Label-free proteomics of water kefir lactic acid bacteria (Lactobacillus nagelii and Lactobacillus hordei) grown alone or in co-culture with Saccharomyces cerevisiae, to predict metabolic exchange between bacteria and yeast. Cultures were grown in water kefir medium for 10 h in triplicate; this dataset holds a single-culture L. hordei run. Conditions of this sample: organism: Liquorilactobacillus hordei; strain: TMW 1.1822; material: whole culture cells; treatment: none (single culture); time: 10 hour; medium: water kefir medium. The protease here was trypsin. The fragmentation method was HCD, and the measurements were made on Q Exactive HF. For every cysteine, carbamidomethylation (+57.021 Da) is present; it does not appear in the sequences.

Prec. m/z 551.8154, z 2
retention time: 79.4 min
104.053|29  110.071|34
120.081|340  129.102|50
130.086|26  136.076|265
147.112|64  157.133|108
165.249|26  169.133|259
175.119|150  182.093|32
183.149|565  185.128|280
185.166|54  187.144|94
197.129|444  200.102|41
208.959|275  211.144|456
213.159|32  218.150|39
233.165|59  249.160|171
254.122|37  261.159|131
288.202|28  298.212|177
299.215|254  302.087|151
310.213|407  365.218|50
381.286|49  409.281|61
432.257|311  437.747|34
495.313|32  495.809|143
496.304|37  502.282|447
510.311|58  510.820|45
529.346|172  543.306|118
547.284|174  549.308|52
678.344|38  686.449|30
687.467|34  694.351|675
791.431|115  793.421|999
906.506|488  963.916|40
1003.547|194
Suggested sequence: VPIVFDSGIR, near certain, 99%
Modifications: none
Molecular formula: C51H83N13O14
Precursor mass error: -1.8 ppm
Backbone bonds with an ion: 8 of 9
Protein's organism: Liquorilactobacillus hordei
Observed mass: 1101.616 Da
Order not fixed by the main ion series: S7-G8
Peak assignments:
120.081  F immonium
169.133  a2
175.119  y1
183.149  PI-CO internal
185.166  IV-CO internal
197.129  b2
211.144  PI internal
213.159  IV internal
288.202  y2
310.213  b3
381.286  a4
409.281  b4
432.257  y4
502.282  y9^2
543.306  parent-NH3^2
547.284  y5
694.351  y6
793.421  y7
906.506  y8